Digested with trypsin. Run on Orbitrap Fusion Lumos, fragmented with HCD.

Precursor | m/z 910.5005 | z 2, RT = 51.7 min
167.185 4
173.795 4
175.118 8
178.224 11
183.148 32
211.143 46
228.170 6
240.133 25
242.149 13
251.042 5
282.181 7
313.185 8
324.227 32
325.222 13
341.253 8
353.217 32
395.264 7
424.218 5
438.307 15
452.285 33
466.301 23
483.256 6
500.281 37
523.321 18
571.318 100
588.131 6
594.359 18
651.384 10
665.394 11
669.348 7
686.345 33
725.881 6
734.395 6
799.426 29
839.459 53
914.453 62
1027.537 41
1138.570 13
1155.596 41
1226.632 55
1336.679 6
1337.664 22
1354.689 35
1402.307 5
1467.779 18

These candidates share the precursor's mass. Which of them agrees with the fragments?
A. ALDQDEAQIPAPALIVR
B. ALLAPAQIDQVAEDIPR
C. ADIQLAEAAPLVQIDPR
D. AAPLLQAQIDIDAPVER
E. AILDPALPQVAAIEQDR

(D)

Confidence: 0.99
Ion assignments: 175.12 y(1), 183.15 internal-PL-CO, 211.14 internal-PL, 240.13 b(3), 242.15 internal-LQ, 282.18 internal-APL, 313.19 internal-LQA, 324.23 internal-PLL, 325.22 a(4), 353.22 b(4), 395.26 internal-APLL, 438.31 a(5), 452.29 internal-PLLQ, 466.30 b(5), 483.26 y(4)-NH3, 500.28 y(4), 523.32 internal-PLLQA, 571.32 y(5), 594.36 b(6), 651.38 internal-PLLQAQ, 665.39 b(7), 686.35 y(6), 725.88 y(13)-NH3++, 734.40 y(13)++, 799.43 y(7), 839.46 y(15)++, 914.45 y(8), 1027.54 y(9), 1138.57 y(10)-NH3, 1155.60 y(10), 1226.63 y(11), 1336.68 y(12)-H2O, 1337.66 y(12)-NH3, 1354.69 y(12), 1467.78 y(13)